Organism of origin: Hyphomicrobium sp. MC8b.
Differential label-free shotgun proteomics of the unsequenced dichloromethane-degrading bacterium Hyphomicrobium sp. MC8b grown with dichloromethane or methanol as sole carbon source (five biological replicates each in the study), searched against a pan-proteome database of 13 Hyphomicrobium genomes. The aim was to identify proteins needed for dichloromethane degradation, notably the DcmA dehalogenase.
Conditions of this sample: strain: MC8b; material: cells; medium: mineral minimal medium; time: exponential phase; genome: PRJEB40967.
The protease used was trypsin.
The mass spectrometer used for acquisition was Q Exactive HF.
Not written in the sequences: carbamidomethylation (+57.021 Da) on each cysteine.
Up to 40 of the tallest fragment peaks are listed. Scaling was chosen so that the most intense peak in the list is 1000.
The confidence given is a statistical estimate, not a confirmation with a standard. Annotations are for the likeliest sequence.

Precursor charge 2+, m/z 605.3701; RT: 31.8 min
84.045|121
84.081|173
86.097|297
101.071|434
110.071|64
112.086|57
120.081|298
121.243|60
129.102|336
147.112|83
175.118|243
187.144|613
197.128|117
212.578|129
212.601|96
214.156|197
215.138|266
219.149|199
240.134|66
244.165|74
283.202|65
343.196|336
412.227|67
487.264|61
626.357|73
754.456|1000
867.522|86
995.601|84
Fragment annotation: 147.112 is y1, 244.165 is y2, 754.456 is y7, 995.601 is y9, 215.138 is b2, 343.196 is b3, 129.102 is y1-H2O, 197.128 is b2-H2O, 187.144 is a2, 412.227 is internal-PASR, 84.045 is Imm-Q-NH3, 84.081 is Imm-K-NH3, 86.097 is Imm-L/I, 101.071 is Imm-Q, 112.086 is Imm-R-NH3
Interpretation: TIQIPASRVPK
Certainty: almost certain
Formula: C54H96N16O15 | Theoretical neutral mass: 1208.7241 Da | Precursor mass error: +1.3 ppm | Backbone bonds with an ion: 5 of 10 | Observed mass: 1208.726 Da